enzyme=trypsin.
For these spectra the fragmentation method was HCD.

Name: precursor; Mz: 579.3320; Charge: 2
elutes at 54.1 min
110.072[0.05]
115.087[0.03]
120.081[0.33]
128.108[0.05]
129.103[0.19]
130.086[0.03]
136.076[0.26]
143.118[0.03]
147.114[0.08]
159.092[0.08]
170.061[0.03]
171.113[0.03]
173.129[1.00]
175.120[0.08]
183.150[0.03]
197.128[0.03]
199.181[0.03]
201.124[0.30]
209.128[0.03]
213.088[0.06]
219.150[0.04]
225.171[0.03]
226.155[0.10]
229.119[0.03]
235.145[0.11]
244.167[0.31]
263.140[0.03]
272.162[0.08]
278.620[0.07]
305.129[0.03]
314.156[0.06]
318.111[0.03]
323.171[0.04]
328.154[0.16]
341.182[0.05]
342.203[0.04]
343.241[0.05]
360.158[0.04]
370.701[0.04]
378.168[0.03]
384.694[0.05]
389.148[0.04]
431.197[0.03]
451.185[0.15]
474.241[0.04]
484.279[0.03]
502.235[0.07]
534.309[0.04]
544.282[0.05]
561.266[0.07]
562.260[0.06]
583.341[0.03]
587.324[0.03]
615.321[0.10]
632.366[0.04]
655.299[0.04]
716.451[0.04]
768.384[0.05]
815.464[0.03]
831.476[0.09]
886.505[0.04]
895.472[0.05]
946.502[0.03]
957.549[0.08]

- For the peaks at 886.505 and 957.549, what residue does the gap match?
  The two peaks differ by 71.044; this matches alanine (A), residue mass 71.037.

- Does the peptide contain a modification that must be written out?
  No, there is none to report.

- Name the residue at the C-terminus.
  Lysine (K)

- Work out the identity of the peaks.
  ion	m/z
y1 +K	147.114
y2 +P	244.167
y8	886.505
y9 +A	957.549
b2 +TV	201.124
b3 +A	272.162
b5 +AM	474.241
y1-H2O	129.103
y1-NH3	130.086
y2-H2O	226.155
a2	173.129
int(AMD)	318.111
int(DLL)	342.203
int(MDL)	360.158
int(AAMD)	389.148
int(AMDL)	431.197

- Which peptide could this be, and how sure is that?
  * TVAAMDLLVPK (confidence 99%)

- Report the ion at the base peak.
  It is a2 at m/z 173.129: the first 2 residues (TV), charge 1+, minus CO.